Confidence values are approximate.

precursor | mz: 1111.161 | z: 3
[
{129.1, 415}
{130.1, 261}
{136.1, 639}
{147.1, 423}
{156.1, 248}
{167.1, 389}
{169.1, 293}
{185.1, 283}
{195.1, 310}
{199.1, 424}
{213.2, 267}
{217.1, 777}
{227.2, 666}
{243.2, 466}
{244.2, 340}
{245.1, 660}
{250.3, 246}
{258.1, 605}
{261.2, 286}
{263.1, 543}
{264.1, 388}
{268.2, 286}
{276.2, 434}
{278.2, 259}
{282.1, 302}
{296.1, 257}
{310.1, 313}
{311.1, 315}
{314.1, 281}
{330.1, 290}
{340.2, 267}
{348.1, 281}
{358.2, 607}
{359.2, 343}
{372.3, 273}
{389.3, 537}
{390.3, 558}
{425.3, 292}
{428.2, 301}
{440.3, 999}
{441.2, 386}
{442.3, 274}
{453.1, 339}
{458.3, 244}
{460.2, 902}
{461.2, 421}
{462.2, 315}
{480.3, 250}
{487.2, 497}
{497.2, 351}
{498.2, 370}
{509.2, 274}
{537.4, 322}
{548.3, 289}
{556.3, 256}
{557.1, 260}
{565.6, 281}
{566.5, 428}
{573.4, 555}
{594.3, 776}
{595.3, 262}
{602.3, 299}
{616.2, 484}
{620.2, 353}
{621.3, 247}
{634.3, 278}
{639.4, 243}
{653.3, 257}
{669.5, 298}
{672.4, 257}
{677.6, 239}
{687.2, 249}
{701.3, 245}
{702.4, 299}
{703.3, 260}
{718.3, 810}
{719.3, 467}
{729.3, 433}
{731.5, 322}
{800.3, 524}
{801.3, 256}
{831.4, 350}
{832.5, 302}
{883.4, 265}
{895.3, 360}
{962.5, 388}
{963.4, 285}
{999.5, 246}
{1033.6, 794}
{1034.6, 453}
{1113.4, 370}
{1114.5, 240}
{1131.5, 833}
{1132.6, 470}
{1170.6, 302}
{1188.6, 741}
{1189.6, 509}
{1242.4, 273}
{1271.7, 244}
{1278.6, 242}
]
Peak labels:
147.1  y1 +K
276.2  y2 +E
389.3  y3 +L
460.2  y4 +A
573.4  y5 +L
702.4  y6 +E
831.4  y7 +E
962.5  y8 +M
1188.6  y10 +PE
458.3  b4
278.2  b5(2+) +P
509.2  b9(2+)
1131.5  b10 +N
129.1  y1-H2O
556.3  y5-NH3
1271.7  y11-H3PO4
440.3  b4-H2O
634.3  b6-H2O
999.5  b9-H2O
639.4  b12-H3PO4(2+)
441.2  b4-H2O isotope
963.4  y8 isotope
1132.6  b10 isotope
1189.6  y10 isotope
Putative IDs:
  KLESPPPS[Phospho]TNPFLEDETT[Phospho]PEMEELALEK (50%)
  KLES[Phospho]PPPSTNPFLEDETT[Phospho]PEMEELALEK (30%)
  KLESPPPST[Phospho]NPFLEDETT[Phospho]PEMEELALEK (5%)
  KLESPPPS[Phospho]TNPFLEDET[Phospho]TPEMEELALEK (5%)
Protein match: Vacuolar protein sorting-associated protein 53 homolog (Vps53, Q8CCB4)
Protein positions: 374-401
Species: Mus musculus

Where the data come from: Organism(s): Mus musculus. The data come from Orbitrap Fusion Lumos. Fragment masses are of low resolution, good to about 0.5 m/z.